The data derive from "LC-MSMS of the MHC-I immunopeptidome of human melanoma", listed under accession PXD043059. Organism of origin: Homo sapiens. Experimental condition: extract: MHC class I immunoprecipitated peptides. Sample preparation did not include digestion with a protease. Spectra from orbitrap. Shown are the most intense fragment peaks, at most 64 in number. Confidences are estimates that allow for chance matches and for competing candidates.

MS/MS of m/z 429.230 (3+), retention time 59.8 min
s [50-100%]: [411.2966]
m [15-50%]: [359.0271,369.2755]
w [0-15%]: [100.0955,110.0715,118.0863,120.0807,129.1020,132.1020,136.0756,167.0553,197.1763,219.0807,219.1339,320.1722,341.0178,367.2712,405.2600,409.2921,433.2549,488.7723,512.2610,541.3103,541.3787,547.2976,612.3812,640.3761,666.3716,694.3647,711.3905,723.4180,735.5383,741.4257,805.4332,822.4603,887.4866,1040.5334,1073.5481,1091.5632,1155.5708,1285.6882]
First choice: RYINFKM[+15.9949]ANL [99%]
Calculated mass: 1284.6649 Da; Organism: Homo sapiens
Peak labels: 120.0807 is immonium F, 132.1020 is y1, 136.0756 is immonium Y, 320.1722 is b2, 405.2600 is a3, 433.2549 is b3, 512.2610 is b8-NH3++, 547.2976 is b4, 666.3716 is a5, 694.3647 is b5, 805.4332 is b6-NH3, 822.4603 is b6, 1040.5334 is b8